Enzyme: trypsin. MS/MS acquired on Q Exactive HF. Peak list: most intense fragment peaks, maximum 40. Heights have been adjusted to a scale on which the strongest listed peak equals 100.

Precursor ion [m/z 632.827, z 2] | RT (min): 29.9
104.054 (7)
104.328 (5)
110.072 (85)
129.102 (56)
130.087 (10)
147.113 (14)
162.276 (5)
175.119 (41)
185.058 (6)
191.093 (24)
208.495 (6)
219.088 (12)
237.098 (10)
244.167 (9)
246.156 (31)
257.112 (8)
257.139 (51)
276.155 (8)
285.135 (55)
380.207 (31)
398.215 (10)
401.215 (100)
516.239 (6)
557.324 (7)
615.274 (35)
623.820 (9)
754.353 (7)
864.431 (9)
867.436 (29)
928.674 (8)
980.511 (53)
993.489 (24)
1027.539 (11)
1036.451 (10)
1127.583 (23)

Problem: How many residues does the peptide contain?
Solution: It has 10 residues.

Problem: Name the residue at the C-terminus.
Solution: Arginine, written R.

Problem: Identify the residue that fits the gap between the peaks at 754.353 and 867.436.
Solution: A gap of 113.083 fits leucine or isoleucine (L/I), residue mass 113.084.

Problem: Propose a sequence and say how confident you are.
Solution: HFILTHDPER 99%

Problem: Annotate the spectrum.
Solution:
175.12,y1
401.22,y3
516.24,y4
754.35,y6
867.44,y7
980.51,y8
1127.58,y9
285.14,b2
398.22,b3
864.43,b7
380.21,b3-H2O
257.14,a2
623.82,parent-H2O++
110.07,imm(H)

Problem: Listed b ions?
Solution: b2, b3 and b7.

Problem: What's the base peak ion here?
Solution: What appears at m/z 401.215 is y3, namely the last 3 residues (PER), charge 1+.

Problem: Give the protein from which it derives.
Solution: D-amino-acid oxidase (DAO, P14920), residues 212 to 221.

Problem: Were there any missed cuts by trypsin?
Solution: None.